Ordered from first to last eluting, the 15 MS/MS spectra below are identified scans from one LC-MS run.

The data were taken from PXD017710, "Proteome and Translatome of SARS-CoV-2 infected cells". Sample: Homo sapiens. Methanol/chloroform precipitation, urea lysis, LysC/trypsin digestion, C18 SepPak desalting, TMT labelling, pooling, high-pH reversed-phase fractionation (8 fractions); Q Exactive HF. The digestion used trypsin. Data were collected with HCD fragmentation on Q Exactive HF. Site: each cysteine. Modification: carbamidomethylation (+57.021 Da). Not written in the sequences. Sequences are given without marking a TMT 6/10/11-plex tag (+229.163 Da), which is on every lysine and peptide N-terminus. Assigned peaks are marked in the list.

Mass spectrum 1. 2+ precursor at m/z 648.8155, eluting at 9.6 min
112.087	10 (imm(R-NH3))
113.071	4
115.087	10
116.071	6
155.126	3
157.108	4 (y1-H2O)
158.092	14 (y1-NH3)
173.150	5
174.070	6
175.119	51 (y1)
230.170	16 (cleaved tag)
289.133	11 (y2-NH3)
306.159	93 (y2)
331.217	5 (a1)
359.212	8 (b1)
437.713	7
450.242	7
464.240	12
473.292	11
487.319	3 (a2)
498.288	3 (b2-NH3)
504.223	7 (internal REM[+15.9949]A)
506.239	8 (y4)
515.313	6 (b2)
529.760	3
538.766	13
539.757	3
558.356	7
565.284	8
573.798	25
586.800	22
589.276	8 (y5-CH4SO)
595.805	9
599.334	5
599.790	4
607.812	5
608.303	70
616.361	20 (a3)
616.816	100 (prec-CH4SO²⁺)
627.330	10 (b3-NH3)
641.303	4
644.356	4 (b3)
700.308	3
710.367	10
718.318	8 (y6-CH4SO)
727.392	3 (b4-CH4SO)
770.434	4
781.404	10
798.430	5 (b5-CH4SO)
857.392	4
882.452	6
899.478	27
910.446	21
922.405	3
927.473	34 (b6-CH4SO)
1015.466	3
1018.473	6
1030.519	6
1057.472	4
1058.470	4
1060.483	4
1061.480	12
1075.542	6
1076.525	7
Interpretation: EREM[+15.9949]AEMR [99%]

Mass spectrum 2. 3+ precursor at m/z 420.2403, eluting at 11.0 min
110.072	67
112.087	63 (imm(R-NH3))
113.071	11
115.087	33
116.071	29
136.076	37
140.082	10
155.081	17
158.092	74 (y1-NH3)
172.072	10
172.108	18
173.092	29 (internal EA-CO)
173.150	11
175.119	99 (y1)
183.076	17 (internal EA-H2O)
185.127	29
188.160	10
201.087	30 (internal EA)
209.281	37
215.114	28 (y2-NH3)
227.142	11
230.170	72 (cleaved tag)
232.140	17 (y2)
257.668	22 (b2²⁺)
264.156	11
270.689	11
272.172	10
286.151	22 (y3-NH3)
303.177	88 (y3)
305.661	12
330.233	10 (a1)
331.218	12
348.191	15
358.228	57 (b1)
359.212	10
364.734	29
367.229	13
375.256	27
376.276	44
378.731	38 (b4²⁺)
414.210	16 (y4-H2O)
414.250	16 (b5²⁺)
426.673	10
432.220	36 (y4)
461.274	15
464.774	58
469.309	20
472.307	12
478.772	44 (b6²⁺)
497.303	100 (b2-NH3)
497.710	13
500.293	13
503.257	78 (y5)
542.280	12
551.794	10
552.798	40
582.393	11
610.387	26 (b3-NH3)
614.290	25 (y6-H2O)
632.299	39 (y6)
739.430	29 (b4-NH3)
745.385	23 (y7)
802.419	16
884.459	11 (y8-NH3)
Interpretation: QRLEAEAGR [99%]

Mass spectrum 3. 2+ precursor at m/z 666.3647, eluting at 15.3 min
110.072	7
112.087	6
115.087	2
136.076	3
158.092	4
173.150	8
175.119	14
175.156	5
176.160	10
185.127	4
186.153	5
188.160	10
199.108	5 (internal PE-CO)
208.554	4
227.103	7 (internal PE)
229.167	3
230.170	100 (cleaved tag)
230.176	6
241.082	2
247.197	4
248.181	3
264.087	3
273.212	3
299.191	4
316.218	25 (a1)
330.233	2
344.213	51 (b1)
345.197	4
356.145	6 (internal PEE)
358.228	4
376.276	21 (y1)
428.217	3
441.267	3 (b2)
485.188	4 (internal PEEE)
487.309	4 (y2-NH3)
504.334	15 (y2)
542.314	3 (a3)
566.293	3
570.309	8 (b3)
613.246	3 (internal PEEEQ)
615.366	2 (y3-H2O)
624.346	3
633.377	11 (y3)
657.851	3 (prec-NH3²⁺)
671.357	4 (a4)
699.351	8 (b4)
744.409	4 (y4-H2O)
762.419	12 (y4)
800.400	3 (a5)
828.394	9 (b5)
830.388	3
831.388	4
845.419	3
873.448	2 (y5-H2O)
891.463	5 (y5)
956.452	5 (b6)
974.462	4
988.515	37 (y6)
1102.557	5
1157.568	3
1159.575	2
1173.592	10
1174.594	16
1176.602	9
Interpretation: NPEEEQK [99%]

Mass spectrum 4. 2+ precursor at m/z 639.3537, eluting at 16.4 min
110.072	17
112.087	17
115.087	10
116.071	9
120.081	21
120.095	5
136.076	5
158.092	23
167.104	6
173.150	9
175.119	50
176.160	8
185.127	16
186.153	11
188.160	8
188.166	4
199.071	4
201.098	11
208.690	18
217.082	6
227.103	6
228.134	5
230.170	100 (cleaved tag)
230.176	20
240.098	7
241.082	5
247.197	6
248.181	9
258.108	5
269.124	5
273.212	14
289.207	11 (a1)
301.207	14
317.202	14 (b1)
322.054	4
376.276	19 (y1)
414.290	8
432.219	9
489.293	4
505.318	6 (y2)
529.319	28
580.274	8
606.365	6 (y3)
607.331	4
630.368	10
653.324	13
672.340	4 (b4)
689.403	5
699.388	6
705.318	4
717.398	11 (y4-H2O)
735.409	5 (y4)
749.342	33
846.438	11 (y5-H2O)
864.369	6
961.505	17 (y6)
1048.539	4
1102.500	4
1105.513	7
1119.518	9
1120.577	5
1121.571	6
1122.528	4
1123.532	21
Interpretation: SPEETEK [90%]

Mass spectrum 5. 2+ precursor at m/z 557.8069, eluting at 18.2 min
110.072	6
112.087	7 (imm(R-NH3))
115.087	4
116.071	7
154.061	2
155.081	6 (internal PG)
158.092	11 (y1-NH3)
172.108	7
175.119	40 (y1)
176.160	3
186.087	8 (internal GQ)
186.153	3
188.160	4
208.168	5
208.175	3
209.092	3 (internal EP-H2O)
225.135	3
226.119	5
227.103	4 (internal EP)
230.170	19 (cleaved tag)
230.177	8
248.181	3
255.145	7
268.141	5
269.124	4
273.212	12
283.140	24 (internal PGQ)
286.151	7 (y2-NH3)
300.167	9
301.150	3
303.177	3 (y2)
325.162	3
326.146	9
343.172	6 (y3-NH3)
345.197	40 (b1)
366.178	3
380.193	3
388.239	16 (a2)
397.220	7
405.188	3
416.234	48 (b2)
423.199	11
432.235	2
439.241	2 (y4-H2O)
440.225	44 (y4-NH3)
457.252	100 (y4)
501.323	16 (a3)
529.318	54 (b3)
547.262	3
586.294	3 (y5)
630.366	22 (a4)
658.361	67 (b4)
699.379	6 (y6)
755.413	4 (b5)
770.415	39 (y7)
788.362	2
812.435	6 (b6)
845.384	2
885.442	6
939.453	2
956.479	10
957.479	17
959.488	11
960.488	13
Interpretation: DALEPGQR [99%]

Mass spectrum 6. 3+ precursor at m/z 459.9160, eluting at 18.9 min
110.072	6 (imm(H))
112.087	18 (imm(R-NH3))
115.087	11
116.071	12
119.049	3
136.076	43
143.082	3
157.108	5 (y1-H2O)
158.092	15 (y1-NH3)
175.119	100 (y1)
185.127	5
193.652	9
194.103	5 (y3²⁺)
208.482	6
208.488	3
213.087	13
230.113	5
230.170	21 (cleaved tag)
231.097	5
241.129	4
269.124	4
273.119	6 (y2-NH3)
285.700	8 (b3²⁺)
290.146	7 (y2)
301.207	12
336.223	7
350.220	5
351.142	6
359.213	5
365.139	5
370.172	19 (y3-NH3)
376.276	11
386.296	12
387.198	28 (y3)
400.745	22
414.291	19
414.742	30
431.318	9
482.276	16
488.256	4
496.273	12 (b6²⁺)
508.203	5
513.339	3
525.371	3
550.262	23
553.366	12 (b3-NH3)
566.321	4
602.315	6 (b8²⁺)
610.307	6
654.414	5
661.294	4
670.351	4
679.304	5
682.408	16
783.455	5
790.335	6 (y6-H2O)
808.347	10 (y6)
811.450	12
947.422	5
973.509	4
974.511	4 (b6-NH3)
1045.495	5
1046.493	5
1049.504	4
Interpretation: RALM[+15.9949]HHPDR [95%]

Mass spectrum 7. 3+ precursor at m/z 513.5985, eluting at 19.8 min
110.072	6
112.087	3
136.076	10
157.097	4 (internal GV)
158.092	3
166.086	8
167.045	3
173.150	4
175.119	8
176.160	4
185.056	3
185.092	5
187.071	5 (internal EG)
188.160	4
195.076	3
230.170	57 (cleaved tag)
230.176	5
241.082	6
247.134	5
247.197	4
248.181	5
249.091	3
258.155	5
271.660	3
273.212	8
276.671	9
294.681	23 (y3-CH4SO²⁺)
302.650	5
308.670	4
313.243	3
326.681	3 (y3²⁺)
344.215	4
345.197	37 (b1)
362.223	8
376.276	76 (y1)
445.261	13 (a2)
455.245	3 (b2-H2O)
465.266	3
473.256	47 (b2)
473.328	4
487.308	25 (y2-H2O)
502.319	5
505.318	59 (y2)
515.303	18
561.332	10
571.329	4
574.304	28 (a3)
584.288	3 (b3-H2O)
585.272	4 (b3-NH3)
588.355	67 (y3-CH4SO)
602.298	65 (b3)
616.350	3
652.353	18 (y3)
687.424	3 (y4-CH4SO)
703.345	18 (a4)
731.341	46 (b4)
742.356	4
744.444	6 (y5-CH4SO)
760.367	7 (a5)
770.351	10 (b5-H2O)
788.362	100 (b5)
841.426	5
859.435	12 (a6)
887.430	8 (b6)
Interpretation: DQEEGVM[+15.9949]EK [99%]

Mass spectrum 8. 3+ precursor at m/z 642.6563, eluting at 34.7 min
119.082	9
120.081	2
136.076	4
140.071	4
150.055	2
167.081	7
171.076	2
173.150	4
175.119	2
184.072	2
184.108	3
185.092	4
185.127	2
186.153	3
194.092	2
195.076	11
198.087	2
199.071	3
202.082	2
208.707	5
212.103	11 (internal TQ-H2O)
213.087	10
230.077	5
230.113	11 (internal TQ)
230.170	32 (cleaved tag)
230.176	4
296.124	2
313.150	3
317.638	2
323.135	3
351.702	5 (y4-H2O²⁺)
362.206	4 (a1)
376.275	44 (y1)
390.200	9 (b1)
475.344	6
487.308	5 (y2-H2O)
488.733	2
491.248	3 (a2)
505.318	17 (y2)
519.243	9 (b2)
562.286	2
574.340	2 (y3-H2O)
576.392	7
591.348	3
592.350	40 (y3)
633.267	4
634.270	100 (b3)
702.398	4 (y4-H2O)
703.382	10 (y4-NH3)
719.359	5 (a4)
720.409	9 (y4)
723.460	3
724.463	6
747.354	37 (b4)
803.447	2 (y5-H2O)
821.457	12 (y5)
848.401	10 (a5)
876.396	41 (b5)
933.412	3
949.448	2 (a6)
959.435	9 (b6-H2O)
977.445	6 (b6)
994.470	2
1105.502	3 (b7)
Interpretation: CEDLETQTQSEK [99%]

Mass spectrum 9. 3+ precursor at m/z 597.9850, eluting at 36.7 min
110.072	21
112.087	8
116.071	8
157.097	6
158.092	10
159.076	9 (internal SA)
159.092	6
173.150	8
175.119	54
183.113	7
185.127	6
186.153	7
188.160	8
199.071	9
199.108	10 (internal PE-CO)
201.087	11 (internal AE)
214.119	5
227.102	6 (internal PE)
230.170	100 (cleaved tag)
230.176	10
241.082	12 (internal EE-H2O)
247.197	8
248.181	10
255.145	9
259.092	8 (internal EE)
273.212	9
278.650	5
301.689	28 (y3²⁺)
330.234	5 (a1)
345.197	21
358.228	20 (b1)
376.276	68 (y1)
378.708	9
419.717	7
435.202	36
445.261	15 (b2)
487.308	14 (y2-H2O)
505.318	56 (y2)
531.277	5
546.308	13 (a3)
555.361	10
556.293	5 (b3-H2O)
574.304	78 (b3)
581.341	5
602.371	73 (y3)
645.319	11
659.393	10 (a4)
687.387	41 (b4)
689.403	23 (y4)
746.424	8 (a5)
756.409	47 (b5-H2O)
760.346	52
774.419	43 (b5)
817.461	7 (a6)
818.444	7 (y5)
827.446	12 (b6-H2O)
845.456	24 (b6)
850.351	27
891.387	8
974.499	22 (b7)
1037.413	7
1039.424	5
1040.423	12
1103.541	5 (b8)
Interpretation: QSELSAEESPEK [99%]
Probable second peptide in the scan: DWNDMER, 2+, precursor 597.78. Ions: 175.119 [y1], 435.202 [y3], 531.277 [b2], 645.319 [b3], 760.346 [b4], 850.351 [y6], 891.387 [b5]

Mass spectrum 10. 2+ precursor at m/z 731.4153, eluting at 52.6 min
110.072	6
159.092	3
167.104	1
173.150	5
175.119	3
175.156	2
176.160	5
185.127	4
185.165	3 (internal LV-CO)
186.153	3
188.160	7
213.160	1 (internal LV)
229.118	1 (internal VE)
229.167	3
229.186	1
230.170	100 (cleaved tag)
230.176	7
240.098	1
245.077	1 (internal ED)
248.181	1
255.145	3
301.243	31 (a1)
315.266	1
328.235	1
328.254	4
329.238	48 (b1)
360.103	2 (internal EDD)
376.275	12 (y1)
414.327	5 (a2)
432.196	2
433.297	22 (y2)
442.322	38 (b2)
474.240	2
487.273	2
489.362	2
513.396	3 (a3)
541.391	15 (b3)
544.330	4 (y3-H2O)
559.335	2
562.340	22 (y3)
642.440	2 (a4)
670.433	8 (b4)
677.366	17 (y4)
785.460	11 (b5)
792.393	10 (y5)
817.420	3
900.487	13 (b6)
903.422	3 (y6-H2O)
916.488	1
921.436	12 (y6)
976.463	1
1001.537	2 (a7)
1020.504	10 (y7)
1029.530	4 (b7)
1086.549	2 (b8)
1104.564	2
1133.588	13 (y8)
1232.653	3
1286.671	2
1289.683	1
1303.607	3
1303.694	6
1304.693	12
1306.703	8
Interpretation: VLVEDDEGK [99%]

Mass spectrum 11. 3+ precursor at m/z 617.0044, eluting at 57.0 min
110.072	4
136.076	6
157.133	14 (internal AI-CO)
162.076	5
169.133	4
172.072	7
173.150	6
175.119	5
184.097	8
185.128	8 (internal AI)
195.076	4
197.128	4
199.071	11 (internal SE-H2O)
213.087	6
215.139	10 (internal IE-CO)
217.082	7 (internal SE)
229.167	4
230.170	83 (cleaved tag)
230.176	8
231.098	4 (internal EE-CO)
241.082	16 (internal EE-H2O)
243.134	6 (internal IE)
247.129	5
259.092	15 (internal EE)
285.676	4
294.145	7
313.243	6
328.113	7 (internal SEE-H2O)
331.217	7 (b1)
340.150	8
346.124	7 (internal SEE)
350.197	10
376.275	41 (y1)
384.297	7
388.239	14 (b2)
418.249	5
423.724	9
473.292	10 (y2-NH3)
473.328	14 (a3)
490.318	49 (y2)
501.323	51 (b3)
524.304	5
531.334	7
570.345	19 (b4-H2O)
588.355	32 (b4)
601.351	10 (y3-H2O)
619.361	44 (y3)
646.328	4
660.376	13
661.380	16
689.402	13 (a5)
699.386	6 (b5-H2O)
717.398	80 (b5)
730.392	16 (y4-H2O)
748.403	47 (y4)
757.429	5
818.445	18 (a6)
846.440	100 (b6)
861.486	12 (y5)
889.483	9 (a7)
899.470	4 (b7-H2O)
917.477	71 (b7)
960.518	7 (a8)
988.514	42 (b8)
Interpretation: TGISEEAAIEENK [99%]

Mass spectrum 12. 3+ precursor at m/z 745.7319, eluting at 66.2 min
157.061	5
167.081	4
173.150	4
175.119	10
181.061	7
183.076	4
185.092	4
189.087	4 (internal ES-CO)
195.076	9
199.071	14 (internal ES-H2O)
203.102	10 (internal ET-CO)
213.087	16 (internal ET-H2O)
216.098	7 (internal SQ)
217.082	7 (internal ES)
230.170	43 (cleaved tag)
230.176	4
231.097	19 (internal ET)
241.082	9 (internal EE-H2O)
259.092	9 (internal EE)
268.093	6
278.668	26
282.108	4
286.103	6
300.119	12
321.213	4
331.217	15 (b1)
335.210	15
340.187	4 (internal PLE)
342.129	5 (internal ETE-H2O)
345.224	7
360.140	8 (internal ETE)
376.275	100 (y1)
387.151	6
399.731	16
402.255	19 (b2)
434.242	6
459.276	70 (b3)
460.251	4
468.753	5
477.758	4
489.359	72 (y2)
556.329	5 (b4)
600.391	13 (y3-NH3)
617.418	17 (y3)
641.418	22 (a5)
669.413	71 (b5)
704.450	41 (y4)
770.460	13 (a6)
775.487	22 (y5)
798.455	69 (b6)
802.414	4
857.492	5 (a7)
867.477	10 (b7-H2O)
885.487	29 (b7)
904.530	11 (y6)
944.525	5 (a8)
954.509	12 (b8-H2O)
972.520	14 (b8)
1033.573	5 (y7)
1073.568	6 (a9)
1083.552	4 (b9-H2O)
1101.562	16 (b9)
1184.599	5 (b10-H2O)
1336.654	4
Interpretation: TAGPLESSETEEASQLK [99%]

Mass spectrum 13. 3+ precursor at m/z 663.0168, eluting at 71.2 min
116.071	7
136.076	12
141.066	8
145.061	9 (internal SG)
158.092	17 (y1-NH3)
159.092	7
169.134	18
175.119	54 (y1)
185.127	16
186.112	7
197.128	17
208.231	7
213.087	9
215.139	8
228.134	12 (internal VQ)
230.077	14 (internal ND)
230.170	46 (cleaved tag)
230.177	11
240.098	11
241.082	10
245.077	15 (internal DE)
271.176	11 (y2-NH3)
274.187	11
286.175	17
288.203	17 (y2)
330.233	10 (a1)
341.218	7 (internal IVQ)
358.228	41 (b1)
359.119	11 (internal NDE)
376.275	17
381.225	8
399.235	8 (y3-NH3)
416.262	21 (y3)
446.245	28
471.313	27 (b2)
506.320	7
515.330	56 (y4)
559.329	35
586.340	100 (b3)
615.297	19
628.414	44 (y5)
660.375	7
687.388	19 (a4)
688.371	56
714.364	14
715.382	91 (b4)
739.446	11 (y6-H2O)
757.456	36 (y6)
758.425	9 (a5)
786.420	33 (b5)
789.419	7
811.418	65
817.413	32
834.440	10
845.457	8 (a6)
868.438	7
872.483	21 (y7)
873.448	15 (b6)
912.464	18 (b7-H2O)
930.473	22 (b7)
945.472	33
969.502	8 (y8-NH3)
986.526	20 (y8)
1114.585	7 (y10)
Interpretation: QLDEASGANDEIVQLR [99%]

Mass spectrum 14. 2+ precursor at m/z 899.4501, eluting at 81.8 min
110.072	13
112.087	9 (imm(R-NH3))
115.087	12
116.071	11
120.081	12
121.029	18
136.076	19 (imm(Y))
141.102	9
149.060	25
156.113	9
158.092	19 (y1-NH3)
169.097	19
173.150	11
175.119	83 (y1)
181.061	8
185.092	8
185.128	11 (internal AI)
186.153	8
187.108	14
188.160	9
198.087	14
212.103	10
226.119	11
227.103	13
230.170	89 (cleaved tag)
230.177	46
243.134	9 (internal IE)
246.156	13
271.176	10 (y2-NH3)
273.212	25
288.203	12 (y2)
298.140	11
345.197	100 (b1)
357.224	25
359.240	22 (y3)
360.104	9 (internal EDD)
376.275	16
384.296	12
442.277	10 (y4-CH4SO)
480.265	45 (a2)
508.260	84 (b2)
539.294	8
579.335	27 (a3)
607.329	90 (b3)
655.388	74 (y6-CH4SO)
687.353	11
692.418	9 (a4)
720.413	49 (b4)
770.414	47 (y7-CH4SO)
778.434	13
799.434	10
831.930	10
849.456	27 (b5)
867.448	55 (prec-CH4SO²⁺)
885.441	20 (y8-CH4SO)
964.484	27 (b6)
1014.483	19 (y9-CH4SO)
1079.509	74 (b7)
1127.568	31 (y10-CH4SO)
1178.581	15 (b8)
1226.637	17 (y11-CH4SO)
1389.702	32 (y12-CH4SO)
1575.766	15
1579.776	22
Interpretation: DYVIEDDVNM[+15.9949]AIR [99%]

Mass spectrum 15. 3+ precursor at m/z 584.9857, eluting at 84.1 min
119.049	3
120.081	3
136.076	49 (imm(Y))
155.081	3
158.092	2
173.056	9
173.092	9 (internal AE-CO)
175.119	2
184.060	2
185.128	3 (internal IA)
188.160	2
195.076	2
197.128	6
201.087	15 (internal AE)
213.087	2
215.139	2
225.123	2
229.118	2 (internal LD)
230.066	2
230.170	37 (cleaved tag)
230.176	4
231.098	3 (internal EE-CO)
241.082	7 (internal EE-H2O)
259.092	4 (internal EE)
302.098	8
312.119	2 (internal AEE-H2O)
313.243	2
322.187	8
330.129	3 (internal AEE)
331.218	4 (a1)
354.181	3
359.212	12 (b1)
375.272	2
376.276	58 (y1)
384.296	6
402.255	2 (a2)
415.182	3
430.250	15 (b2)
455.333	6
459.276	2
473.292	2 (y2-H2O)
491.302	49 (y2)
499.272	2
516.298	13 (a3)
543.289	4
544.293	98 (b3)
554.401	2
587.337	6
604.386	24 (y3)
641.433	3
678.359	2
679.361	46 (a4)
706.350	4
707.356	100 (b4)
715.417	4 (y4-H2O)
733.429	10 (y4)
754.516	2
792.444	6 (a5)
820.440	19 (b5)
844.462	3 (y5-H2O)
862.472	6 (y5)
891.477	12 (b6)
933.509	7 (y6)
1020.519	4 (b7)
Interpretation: EANYIAEELDK [99%]